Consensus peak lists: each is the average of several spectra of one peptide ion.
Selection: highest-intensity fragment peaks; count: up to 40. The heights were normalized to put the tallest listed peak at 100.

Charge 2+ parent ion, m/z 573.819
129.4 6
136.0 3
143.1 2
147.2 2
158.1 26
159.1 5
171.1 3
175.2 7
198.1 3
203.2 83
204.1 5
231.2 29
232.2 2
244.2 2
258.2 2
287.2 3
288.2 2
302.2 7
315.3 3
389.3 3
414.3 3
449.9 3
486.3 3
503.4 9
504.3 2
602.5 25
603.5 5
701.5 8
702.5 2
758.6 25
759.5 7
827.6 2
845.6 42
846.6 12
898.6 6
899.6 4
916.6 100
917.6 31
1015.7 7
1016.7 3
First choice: MVASGVVNTLR - secure
Chemical formula: C48H87N15O15S | Matched intensity: 89%
Explained peaks:
y9	916.6
a2	203.2
y8	845.6
y9 13C	917.6
b2	231.2
y1-NH3	158.1
y7	758.6
y5	602.5
y8 13C	846.6
y4	503.4
y6	701.5
y1	175.2
b3	302.2
y7 13C	759.5
y10	1015.7
y9-H2O	898.6
y5 13C	603.5
y4-NH3	486.3
y8-H2O++	414.3
y10 13C	1016.7
y6 13C	702.5
y4 13C	504.3
y8-H2O	827.6

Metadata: Sample source (organism): Zea mays. Fragmentation = HCD. Fragment tolerance: 0.5 m/z.